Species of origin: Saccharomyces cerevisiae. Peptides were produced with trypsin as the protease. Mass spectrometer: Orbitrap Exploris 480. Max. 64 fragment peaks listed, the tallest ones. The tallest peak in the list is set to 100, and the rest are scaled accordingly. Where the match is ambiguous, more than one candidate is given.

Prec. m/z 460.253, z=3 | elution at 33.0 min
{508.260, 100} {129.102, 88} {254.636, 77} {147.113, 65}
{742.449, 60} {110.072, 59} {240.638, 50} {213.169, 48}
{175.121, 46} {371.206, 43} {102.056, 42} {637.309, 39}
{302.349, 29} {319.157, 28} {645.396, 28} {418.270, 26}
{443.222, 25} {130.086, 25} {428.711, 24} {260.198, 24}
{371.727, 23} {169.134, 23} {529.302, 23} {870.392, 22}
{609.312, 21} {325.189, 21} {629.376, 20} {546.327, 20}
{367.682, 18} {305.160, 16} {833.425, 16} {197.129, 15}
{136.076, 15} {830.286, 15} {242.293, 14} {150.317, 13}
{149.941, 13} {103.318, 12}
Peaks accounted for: y1 at 147.113; y2 at 260.198; y4 at 418.270; y5 at 546.327; y6 at 645.396; y7 at 742.449; y7²⁺ at 371.727; b3 at 371.206; b4 at 508.260; b4²⁺ at 254.636; b5 at 637.309; b5²⁺ at 319.157; b6²⁺ at 367.682; b7 at 833.425; y1-H2O at 129.102; y1-NH3 at 130.086; y5-NH3 at 529.302; a5 at 609.312; PV-CO internal at 169.134; PV internal at 197.129; PVQ internal at 325.189; immonium E at 102.056; immonium H at 110.072
Ranking: {"[+27.9949]-RSVHEPVQTGLK": "likely, 80%", "RS[+27.9949]VHEPVQTGLK": "unlikely, 5%"}
Species: Saccharomyces cerevisiae